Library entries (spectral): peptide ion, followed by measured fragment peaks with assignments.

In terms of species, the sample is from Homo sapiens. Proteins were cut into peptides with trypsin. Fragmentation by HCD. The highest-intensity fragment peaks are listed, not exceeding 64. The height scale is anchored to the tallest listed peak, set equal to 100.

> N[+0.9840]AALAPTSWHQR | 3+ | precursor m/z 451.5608
992.484=1 982.482=5[y8] 911.446=23[y7] 815.387=7 814.395=14[y6]
713.346=14[y5] 688.359=2 626.313=7[y4] 619.320=2[y11^2] 609.287=1[y4-NH3]
583.805=23[y10^2] 574.801=1[y10-H2O^2] 569.304=3 564.306=3 562.823=2
548.288=16[y9^2] 527.283=5 526.613=5 506.279=5 498.265=3
491.745=74[y8^2] 482.739=8[y8-H2O^2] 456.227=100[y7^2] 447.221=6[y7-H2O^2] 442.786=3
442.285=1 442.230=3[b5] 440.235=7[y3] 438.720=1 438.217=1
421.218=1 414.232=2[a5] 412.692=1 407.700=6[y6^2] 398.696=3[y6-H2O^2]
389.540=1[y10^3] 371.189=5[b4] 357.176=3[y5^2] 343.196=4[a4] 304.488=3
303.177=5[y2] 288.203=2 270.144=1[int APT] 268.131=1 258.108=25[b3]
256.165=7[int AAL] 249.637=1 230.113=3[a3] 213.087=12 212.103=1
199.107=4[int PT] 187.071=41[b2] 185.165=1 185.128=18[int AL] 175.118=4[y1]
171.112=4[int PT-CO] 169.097=3[int AP] 159.076=47[a2] 157.133=14[int AL-CO] 142.049=3
141.102=3[int AP-CO] 141.065=3 129.102=1 110.071=1[H immonium]
Certainty: 99%